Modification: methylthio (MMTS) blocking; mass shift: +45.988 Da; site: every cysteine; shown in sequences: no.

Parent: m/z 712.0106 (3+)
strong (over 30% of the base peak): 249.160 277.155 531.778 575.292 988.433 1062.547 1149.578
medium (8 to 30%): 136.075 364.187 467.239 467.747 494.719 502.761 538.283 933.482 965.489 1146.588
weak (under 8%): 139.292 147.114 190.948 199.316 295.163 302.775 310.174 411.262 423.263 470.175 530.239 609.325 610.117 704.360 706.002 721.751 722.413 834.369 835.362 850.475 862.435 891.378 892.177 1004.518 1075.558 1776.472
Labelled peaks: 467.239 -> b10++; 494.719 -> y10++; 502.761 -> b11++; 530.239 -> y11++; 538.283 -> b12++; 706.002 -> prec-H2O+++; 834.369 -> y8; 862.435 -> b9; 891.378 -> y9; 933.482 -> b10; 988.433 -> y10; 1004.518 -> b11; 1075.558 -> b12; 1146.588 -> b13
Ranking:
1) (ac)-AALGHLAGEAAAAPGPGTPCASR	probable, 90%
PTMs: acetylation on the N-terminus
Molecular formula: C89H144N28O29S2
Error: +0.2 ppm
Backbone bonds with an ion: 7 of 22
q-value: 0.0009
Taxon: Homo sapiens
Neutral mass: 2133.010 Da
Residues whose order the peaks leave open: A1-E9, P16-R23

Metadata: Source organism: Homo sapiens. The peptides result from digestion with trypsin. Instrument used: Q Exactive HF-X.